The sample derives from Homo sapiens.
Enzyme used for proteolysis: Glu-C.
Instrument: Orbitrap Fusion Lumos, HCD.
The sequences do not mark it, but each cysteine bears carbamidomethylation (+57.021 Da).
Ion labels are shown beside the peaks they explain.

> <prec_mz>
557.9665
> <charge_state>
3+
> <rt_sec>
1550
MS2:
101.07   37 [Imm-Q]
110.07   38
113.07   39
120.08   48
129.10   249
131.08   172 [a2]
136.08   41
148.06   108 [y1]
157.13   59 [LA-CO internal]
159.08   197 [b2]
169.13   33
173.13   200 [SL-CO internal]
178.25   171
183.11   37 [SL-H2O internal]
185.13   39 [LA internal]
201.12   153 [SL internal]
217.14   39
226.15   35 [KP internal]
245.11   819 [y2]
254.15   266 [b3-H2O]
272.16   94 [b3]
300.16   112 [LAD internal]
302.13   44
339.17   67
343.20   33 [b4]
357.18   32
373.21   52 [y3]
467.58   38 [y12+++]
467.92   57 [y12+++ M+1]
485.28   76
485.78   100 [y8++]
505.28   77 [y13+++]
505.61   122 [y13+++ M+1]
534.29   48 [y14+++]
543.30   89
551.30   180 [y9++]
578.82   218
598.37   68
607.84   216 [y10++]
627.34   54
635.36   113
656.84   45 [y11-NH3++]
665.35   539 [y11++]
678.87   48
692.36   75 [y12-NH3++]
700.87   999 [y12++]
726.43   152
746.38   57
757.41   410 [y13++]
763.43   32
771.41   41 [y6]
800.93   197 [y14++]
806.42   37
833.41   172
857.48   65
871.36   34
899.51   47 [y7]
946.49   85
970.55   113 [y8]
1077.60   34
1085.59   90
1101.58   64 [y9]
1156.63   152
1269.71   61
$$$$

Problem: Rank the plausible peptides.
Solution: ASLADIMAKRNQKPE 0.99